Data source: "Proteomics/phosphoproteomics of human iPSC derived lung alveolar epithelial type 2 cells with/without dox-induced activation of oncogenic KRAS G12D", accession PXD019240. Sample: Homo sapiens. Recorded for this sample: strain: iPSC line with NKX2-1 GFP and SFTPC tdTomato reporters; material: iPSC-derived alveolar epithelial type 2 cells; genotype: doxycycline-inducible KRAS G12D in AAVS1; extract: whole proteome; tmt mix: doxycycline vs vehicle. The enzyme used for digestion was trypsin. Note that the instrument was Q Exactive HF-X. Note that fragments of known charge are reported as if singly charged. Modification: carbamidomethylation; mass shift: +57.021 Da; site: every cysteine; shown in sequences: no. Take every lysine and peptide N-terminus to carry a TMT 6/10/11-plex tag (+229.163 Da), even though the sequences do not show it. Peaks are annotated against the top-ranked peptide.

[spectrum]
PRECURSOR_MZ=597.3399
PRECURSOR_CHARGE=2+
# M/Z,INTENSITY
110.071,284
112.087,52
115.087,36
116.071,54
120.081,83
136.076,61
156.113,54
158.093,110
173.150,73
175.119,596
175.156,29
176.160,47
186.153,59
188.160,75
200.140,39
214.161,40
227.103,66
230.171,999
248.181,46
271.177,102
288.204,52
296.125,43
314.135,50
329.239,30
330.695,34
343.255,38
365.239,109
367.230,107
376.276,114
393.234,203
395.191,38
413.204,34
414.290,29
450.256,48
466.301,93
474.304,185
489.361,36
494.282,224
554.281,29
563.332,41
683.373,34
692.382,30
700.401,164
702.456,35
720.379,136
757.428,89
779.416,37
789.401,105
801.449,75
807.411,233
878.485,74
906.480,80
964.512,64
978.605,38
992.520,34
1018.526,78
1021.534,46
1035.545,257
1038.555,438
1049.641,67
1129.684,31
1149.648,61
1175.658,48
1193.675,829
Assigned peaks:
230.17: intact tag
1193.68: prec
175.12: y_1
807.41: b_5
494.28: b_2
393.23: b_1
474.30: y_4
700.40: y_6
720.38: b_4
158.09: y_1-NH3
365.24: a_1
789.40: b_5-H2O
271.18: y_2-NH3
906.48: b_6
801.45: y_7
878.49: a_6
136.08: immonium Y
112.09: immonium R-NH3
288.20: y_2
314.14: internal-PES
296.13: internal-PES-H2O
779.42: a_5
683.37: y_6-NH3
413.20: internal-PESV
692.38: a_4
Shortlist:
#1 YTPESVLR: very high
PTMs: only the fixed ones | Formula: C51[13C]4H89N12[15N]O16 | Calculated monoisotopic mass: 1192.6655 Da | Error: -0.2 ppm | Backbone bonds with an ion: 6 of 7 | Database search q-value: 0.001 | Source protein: RNA-binding protein 45 (RBM45, Q8IUH3) | Species: Homo sapiens | Stretches of unproven order: P3-E4